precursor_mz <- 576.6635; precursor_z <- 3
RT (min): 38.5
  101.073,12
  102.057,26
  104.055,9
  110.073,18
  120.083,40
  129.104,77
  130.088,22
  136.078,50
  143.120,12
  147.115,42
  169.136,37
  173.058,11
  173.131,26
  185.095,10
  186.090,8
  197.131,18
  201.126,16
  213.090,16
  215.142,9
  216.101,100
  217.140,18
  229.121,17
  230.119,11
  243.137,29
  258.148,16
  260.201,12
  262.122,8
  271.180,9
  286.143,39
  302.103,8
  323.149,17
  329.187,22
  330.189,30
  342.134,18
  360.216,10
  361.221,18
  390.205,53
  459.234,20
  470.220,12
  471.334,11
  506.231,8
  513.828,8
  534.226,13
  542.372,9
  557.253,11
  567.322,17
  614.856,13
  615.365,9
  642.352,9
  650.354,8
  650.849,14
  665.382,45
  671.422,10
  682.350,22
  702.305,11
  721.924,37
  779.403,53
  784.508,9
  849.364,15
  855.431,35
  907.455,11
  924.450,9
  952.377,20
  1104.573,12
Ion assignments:
- 147.115: y1 +K
- 471.334: y4 +PVK
- 542.372: y5 +A
- 671.422: y6 +E
- 784.508: y7 +I
- 513.828: y9 2+ +NK
- 614.856: y11 2+ +SD
- 665.382: y12 2+ +T
- 721.924: y13 2+ +L
- 173.058: b2 +DG
- 286.143: b3 +L
- 129.104: y1-H2O
- 130.088: y1-NH3
- 258.148: a3
- 102.057: imm(E)
Best hit: DGLLTSDNKIEAPVKK
Reliability: very strong, 99%
Mass error: +12.8 ppm | Intensity explained: 28% | Bonds covered: 10 of 15 | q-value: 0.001 | Protein's organism: Carnobacterium maltaromaticum

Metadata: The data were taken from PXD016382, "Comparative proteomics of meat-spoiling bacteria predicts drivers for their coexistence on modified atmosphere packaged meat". The sample: material: bacterial cells; medium: meat simulation medium; time: exponential growth phase. Protease used: trypsin. Spectra were acquired by HCD fragmentation; the instrument was Q Exactive HF-X.